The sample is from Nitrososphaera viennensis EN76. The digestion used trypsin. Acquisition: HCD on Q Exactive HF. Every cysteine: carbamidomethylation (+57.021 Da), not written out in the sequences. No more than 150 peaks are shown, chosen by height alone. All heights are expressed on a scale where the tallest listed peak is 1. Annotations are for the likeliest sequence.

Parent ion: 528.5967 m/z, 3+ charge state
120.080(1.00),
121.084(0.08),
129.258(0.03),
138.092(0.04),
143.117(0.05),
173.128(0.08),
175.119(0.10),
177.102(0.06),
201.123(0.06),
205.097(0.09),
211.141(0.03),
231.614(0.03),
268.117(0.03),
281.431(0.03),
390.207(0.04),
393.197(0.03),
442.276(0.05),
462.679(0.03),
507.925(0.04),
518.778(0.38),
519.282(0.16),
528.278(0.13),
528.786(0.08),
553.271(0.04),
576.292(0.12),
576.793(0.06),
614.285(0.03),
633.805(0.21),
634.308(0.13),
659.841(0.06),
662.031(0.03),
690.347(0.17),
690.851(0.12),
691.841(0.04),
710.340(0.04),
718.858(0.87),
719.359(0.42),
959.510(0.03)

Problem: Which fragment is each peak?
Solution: y1 +R 175.119; y3 +TN 390.207; y4 +Y 553.271; y8++ 518.778; y9++ +D 576.292; y10++ +D 633.805; y11++ +L 690.347; y12++ +G 718.858; b2 +FG 205.097; y12-NH3++ 710.340; b7-H2O++ 393.197; a2 177.102; immonium F 120.080; immonium F isotope 121.084; y8++ isotope 519.282; y9++ isotope 576.793; y10++ isotope 634.308; y11++ isotope 690.851; y12++ isotope 719.359

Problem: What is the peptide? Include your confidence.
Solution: FGLDDVRDLYTNR [confident]